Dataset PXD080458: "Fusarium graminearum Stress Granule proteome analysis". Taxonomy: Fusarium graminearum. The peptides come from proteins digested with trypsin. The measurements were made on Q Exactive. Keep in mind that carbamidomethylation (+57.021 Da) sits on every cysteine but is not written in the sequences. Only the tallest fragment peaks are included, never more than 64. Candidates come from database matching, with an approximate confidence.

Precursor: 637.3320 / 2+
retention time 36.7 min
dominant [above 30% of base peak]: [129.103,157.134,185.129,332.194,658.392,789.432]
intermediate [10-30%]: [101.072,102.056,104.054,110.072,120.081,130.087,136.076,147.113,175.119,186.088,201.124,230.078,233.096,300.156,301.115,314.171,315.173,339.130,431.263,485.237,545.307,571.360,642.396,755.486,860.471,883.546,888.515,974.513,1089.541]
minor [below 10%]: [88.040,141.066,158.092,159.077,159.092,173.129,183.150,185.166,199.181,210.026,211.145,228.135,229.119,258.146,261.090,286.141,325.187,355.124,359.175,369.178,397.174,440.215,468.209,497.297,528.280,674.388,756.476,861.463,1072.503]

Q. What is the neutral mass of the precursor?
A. 1272.649 Da, from (m/z − 1.00728) × 2.

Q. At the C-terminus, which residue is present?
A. That is lysine (K).

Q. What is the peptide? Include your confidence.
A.
1. ALDNAMLNVGQK (confident, 99%)

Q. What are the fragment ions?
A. 88.040 is D immonium; 101.072 is Q immonium; 104.054 is M immonium; 129.103 is y1-H2O; 130.087 is y1-NH3; 147.113 is y1; 157.134 is a2; 158.092 is internal NA-CO; 185.129 is b2; 186.088 is internal NA; 201.124 is internal LD-CO; 228.135 is internal LN; 229.119 is internal LD; 230.078 is internal DN; 258.146 is y2-NH3; 300.156 is b3; 301.115 is internal DNA; 332.194 is y3; 359.175 is internal MLN; 397.174 is b4-NH3; 431.263 is y4; 468.209 is b5-NH3; 485.237 is b5; 528.280 is y5-NH3; 545.307 is y5; 658.392 is y6; 789.432 is y7; 860.471 is y8; 974.513 is y9; 1089.541 is y10

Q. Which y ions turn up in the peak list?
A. y1, y3, y4, y5, y6, y7, y8, y9 and y10.

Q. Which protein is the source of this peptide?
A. Alpha-1,4 glucan phosphorylase (FUG_LOCUS187870, A0A4E9E8P4, Gibberella zeae), residues 146 to 157.

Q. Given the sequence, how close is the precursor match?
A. theoretical_mz=637.3321; error=-0.1 ppm.